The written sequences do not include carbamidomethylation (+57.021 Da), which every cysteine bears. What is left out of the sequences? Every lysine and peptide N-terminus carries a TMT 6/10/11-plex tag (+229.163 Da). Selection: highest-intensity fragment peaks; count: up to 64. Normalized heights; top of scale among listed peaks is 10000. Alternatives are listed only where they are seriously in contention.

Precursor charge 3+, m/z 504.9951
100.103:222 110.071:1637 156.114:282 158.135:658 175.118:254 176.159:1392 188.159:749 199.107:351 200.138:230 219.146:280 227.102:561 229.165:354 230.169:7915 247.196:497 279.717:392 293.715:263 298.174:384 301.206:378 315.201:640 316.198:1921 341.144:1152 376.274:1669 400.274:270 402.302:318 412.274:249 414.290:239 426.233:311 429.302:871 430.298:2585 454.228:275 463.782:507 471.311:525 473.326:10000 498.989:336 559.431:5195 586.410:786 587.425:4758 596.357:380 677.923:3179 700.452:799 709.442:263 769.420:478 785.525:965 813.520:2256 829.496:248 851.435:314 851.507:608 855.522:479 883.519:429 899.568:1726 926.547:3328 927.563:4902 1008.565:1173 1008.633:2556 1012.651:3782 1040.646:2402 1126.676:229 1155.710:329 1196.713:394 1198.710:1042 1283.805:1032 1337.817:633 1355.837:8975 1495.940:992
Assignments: 376.274: y1 | 473.326: y2 | 586.410: y3 | 700.452: y4 | 829.496: y5 | 926.547: y6 | 463.782: y6++ | 587.425: b1 | 813.520: b3 | 927.563: b4 | 1040.646: b5 | 559.431: a1 | 785.525: a3 | 899.568: a4 | 1012.651: a5 | 498.989: parent-H2O+++ | 199.107: int. PE-CO | 227.102: int. PE | 341.144: int. PEN | 454.228: int. PENL | 230.169: cleaved tag
Best candidate: KPENLPK
Est. probability: 0.99
Competing matches: none in contention
Theoretical neutral mass: 1511.9644 Da
Error: -0.6 ppm
Share of listed intensity explained: 58%
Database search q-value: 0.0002
Protein match: protein-tyrosine-phosphatase (NEMVEDRAFT_v1g182236, A7RUW8)
Residues: 635-641
Organism: Nematostella vectensis
Measured neutral mass: 1511.963 Da

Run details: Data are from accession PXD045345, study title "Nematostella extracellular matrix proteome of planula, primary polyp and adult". Organism(s): Nematostella vectensis. The sample: material: decellularized mesoglea (extracellular matrix). Digestion protease: trypsin. Acquisition instrument: Q Exactive.